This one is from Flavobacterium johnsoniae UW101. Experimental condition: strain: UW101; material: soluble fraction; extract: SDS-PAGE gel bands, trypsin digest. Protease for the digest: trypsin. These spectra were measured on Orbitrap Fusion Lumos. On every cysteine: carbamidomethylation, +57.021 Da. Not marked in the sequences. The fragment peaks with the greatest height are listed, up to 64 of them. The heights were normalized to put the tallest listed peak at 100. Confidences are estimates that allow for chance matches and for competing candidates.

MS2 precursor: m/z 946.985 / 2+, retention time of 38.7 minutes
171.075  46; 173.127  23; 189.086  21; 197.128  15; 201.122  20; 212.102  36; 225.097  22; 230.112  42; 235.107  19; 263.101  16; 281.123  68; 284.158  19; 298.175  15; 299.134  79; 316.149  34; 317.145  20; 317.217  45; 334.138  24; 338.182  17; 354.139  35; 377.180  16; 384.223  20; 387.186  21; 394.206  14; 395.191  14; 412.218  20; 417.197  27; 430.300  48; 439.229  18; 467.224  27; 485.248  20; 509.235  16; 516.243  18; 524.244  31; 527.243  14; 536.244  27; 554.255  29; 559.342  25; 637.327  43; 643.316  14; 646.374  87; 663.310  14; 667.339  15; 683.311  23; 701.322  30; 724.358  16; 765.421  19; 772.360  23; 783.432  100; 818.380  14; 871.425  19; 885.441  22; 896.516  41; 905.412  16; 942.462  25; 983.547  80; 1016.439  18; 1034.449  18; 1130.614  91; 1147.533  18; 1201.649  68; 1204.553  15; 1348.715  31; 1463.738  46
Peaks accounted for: 171.075 -> internal TS-H2O, 173.127 -> internal SL-CO, 189.086 -> internal TS, 201.122 -> internal SL, 212.102 -> b3-H2O, 225.097 -> internal HS, 230.112 -> b3, 235.107 -> internal FS, 263.101 -> internal DF, 299.134 -> b4-H2O, 316.149 -> internal SLD, 317.145 -> b4, 317.217 -> y3, 334.138 -> internal DFA, 338.182 -> internal SIH, 354.139 -> internal HSE, 387.186 -> internal SEIG, 412.218 -> b5-H2O, 417.197 -> internal TSLD, 430.300 -> y4, 467.224 -> internal IHSE, 485.248 -> internal FSIH, 527.243 -> b6-H2O, 559.342 -> y5, 646.374 -> y6, 765.421 -> y7-H2O, 783.432 -> y7, 896.516 -> y8, 983.547 -> y9, 1130.614 -> y10, 1201.649 -> y11, 1348.715 -> y12, 1463.738 -> y13
Candidates:
1) GATSLDFAFSIHSEIGIK 99%
Modified residues: none | Formula: C86H133N21O27 | Calculated monoisotopic mass: 1891.9680 Da | Cleavages seen: 13 of 17 | From protein: (P)ppGpp synthetase I, SpoT/RelA (Fjoh_2223, A5FHR5) | Residues: 419-436 | Protein's organism: Flavobacterium johnsoniae